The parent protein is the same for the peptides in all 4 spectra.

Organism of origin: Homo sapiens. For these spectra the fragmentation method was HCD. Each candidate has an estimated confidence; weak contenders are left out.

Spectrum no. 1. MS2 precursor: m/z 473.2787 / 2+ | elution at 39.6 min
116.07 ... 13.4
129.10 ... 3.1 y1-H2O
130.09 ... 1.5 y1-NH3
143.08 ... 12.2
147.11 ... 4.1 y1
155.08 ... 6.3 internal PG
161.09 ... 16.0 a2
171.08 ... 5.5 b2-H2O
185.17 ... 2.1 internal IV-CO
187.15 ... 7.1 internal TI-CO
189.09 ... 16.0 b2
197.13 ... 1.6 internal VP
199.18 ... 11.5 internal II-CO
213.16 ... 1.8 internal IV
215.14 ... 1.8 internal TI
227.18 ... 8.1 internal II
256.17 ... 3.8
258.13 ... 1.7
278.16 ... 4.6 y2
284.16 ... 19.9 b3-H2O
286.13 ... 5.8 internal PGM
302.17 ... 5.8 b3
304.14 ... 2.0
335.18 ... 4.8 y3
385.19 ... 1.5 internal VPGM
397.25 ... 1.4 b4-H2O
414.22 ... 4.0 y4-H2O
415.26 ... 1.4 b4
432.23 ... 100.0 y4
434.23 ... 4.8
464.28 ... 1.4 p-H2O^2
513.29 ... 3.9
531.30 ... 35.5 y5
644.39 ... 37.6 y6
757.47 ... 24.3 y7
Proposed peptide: STIIVPGMK [very high, 99%]

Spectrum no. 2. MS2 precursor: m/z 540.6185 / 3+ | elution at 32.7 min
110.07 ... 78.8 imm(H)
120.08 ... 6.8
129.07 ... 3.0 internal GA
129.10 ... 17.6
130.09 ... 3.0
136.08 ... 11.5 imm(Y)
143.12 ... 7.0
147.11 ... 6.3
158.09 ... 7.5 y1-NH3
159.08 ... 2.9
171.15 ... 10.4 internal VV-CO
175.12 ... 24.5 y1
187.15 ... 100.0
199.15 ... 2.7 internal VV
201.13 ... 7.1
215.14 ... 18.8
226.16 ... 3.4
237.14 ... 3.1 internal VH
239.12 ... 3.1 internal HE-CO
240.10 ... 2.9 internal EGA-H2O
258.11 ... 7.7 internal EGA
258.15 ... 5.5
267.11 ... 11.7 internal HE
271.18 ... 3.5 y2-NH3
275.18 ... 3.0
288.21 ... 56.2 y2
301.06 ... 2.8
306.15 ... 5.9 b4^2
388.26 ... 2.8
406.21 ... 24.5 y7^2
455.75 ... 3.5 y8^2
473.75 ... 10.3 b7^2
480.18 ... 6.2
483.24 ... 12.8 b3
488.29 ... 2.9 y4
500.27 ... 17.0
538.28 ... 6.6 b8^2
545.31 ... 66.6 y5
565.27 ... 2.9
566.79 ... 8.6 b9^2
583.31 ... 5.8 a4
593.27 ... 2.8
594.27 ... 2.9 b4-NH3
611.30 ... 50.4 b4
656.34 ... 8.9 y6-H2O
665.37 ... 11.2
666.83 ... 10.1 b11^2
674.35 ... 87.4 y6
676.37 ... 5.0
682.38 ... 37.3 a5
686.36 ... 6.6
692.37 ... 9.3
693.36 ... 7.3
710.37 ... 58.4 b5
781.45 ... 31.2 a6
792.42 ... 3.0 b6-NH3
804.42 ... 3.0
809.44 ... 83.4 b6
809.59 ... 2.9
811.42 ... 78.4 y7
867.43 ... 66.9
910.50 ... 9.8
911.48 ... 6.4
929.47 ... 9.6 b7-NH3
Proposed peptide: RYYQVVHEGAELR [very high, 99%]

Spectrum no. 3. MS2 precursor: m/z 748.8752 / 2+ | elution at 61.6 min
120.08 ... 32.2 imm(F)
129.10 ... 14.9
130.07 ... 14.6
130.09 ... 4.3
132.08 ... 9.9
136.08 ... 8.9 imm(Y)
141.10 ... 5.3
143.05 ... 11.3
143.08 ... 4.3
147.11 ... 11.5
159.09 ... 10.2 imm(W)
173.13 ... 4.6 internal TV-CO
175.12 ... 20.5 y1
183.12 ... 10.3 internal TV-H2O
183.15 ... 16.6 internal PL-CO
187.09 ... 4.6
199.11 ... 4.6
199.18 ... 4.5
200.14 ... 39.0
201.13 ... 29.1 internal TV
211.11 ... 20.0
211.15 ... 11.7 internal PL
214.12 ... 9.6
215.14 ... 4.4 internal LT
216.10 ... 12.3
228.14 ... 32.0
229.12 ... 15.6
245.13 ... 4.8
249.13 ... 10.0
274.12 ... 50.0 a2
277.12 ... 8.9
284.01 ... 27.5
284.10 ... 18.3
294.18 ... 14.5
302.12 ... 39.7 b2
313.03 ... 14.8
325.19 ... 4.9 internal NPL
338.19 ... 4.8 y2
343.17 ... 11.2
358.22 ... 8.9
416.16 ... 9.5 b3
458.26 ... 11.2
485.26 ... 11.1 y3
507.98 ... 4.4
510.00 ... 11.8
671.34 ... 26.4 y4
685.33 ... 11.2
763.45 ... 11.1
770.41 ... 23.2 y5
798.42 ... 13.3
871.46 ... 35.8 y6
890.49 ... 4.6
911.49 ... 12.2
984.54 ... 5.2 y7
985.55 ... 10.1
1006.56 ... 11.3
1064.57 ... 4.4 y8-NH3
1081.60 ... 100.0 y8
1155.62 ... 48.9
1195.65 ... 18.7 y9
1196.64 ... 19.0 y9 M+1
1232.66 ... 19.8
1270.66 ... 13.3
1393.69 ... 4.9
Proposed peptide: DWNPLTVWFYR [very high, 99%]

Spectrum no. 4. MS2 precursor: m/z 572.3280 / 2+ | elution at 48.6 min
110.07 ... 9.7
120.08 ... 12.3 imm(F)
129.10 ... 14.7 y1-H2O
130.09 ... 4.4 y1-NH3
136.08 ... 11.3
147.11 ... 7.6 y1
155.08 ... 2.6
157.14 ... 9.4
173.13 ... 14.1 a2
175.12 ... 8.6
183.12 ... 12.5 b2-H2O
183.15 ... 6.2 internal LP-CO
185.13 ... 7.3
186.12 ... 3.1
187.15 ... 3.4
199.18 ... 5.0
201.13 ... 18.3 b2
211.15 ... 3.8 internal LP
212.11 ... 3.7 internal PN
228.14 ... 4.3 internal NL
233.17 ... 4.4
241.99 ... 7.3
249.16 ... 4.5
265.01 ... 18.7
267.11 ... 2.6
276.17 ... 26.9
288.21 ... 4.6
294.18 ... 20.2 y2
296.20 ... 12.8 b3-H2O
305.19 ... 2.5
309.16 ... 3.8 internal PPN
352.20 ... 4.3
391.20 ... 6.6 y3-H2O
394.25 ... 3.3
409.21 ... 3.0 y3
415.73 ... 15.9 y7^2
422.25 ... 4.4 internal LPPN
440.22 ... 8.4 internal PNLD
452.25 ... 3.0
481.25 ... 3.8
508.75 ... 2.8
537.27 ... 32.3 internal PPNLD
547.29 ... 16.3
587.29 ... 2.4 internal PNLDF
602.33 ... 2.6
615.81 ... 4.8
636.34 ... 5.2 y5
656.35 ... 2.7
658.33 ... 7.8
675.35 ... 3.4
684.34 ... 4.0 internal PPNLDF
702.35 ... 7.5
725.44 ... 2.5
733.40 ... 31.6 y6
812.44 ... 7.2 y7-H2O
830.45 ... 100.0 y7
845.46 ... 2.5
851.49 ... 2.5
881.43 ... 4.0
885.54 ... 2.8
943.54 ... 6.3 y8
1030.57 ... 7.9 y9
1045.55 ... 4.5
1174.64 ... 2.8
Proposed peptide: ISLPPNLDFK [very high, 99%]

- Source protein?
  Tubulin monoglycylase TTLL3 (TTLL3, Q9Y4R7).

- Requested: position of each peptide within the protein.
  RYYQVVHEGAELR (236-248), DWNPLTVWFYR (345-355), STIIVPGMK (421-429), ISLPPNLDFK (622-631).

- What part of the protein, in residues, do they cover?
  Residues covered: 43; residues in the protein: 772; coverage: 6%.